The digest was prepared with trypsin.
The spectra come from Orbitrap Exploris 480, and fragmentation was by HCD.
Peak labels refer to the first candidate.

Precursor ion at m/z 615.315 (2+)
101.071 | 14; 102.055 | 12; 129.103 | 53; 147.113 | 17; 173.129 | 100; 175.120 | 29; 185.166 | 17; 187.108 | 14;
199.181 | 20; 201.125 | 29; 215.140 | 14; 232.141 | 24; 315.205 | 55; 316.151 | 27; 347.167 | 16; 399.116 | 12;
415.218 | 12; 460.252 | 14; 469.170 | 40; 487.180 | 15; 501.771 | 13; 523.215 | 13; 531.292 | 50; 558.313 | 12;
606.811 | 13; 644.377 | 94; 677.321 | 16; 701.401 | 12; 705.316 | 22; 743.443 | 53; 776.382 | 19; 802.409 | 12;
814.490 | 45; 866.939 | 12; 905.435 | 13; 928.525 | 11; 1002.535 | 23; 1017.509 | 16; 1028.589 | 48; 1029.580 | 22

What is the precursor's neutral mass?
Neutral mass: 1228.615 Da; formula: (m/z − 1.00728) × 2.

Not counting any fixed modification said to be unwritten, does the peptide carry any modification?
No modification to report.

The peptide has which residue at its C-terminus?
Arginine, R.

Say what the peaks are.
  175.120 y1 +R
  232.141 y2 +G
  347.167 y3 +D
  460.252 y4 +I
  531.292 y5 +A
  644.377 y6 +I
  743.443 y7 +V
  814.490 y8 +A
  928.525 y9 +N
  487.180 b5
  399.116 b4-NH3
  469.170 b5-H2O
  102.055 a1

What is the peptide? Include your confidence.
EGDNAVIAIDGR
Conf.: secure
Also possible: none in contention